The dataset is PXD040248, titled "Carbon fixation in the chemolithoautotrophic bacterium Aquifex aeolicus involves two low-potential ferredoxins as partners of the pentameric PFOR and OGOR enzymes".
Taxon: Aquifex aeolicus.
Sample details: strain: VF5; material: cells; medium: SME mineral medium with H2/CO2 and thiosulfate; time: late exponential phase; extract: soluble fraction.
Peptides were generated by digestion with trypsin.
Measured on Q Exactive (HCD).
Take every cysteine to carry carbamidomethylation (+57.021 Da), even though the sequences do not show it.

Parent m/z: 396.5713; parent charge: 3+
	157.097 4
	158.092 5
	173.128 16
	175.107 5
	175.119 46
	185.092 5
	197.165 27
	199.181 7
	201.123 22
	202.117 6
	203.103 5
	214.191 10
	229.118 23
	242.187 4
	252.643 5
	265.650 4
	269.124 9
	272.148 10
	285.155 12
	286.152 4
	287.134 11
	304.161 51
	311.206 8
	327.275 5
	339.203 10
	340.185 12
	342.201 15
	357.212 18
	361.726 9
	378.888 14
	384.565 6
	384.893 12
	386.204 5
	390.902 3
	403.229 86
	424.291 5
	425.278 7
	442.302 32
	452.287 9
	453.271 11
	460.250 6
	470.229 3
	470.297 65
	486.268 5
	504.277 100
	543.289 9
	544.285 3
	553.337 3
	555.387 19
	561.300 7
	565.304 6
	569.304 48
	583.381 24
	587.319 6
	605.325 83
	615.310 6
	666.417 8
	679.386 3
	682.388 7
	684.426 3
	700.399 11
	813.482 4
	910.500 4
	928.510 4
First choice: KIDLLTTVER
Probability correct: 99%
Alternatives: none found
Mods: none | Chemical formula: C52H94N14O17 | Theoretical neutral mass: 1186.6921 Da | Precursor mass error: -0.1 ppm | Cleavages seen: 8 of 9
Interpreted peaks: 158.092 y1-NH3+ | 173.128 internal TV-CO | 175.107 internal TT-CO | 175.119 y1+ | 185.092 internal TT-H2O | 201.123 internal TV | 202.117 y3++ | 203.103 internal TT | 214.191 a2+ | 229.118 internal ID | 242.187 b2+ | 252.643 y4++ | 286.152 y2-H2O+ | 287.134 y2-NH3+ | 304.161 y2+ | 339.203 b3-H2O+ | 340.185 b3-NH3+ | 342.201 internal IDL | 357.212 b3+ | 386.204 y3-NH3+ | 403.229 y3+ | 442.302 a4+ | 452.287 b4-H2O+ | 453.271 b4-NH3+ | 470.297 b4+ | 486.268 y4-H2O+ | 504.277 y4+ | 555.387 a5+ | 583.381 b5+ | 587.319 y5-H2O+ | 605.325 y5+ | 666.417 b6-H2O+ | 684.426 b6+ | 700.399 y6-H2O+ | 813.482 y7-H2O+ | 928.510 y8-H2O+